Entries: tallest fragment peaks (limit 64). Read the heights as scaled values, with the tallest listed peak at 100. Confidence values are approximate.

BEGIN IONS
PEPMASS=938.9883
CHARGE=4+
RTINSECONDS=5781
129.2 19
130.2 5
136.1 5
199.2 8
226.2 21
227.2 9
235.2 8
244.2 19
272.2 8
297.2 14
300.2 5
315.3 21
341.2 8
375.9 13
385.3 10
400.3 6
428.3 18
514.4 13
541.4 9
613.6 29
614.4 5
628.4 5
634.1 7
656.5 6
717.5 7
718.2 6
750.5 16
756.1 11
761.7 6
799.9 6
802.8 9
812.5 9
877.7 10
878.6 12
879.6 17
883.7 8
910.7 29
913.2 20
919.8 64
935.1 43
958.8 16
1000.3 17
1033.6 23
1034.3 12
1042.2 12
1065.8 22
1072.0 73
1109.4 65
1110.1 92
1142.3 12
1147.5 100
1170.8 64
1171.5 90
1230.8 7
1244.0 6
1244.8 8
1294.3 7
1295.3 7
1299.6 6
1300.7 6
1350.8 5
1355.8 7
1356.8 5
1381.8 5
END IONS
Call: DKAILDIERPDLMIYEPHFTYSLLEHVELPR
Probability correct: 99%
Competing matches: none found
Formula: C172H266N42O50S; Calculated mass: 3751.9284 Da; Explained intensity: 53%; Organism: Mus musculus; Stretches of unproven order: D1-K2, I7-D11, L12-M13, Y15-E16, P17-H18, F19-T20, Y21-S22, H26-V27, P30-R31
Peak labels: 136.1 = immonium Y; 226.2 = b2-18; 244.2 = b2; 272.2 = y2; 297.2 = b3-18; 315.3 = b3; 375.9 = y6(2+); 385.3 = y3; 400.3 = a4; 428.3 = b4; 514.4 = y4; 541.4 = b5; 613.6 = y5 or y15(3+); 628.4 = a6; 634.1 = b11(2+); 656.5 = b6; 750.5 = y6; 756.1 = b13(2+); 802.8 = y13(2+); 812.5 = b14(2+); 879.6 = y7; 883.7 = b22(3+); 910.7 = y15-18(2+); 919.8 = y15(2+); 958.8 = b16(2+); 1033.6 = y25(3+); 1065.8 = y17(2+); 1072.0 = y26(3+); 1109.4 = y27(3+); 1170.8 = y29(3+); 1355.8 = y11; 1356.8 = y11+i

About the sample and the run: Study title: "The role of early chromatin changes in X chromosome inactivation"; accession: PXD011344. Origin (species): Mus musculus. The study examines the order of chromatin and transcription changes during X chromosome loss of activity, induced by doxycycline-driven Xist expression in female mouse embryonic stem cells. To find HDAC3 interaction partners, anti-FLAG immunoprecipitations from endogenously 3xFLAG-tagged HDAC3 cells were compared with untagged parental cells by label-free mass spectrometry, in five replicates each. Recorded for this sample: strain: TX1072 female embryonic stem cell line or derived clone; material: embryonic stem cell nuclear extract; extract: anti-FLAG immunoprecipitation, on-bead digest. Enzyme: trypsin. Mass spectrometer: Orbitrap Fusion. Fragmentation method: HCD. MS2 resolution: low (0.5 m/z tolerance).